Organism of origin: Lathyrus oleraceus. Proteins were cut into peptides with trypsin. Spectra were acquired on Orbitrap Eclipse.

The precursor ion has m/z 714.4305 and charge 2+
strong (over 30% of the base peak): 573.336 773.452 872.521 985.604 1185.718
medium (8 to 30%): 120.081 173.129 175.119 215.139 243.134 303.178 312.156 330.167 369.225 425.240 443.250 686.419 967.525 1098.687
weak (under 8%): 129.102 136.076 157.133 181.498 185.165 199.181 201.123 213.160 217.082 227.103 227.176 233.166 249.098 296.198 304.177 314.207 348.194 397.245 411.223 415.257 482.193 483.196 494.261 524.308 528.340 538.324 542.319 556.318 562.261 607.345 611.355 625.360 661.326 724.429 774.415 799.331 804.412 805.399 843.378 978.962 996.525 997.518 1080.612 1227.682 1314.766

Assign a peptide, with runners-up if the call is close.
IESILVSLPLTSR
Confidence in the match: almost certain, 99%

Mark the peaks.
int SI-CO	173.129
y1	175.119
int LV-CO	185.165
int IL-CO	199.181
int SI	201.123
int LV	213.160
a2	215.139
int ES	217.082
int IL	227.176
b2	243.134
int SIL-H2O	296.198
b3-H2O	312.156
int SIL	314.207
b3	330.167
int VSLP	397.245
a4	415.257
b4-H2O	425.240
b4	443.250
b5-H2O	538.324
y5	573.336
y6	686.419
b7-H2O	724.429
y7	773.452
y8	872.521
y9	985.604
y10	1098.687
y11	1185.718
y12	1314.766

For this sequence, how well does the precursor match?
The deviation from the calculated m/z of 714.4270 is +4.8 ppm.

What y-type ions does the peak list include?
y1, y5, y6, y7, y8, y9, y10, y11 and y12.

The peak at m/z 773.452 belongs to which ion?
m/z 773.452 corresponds to y7, i.e. the last 7 residues (SLPLTSR), charge 1+.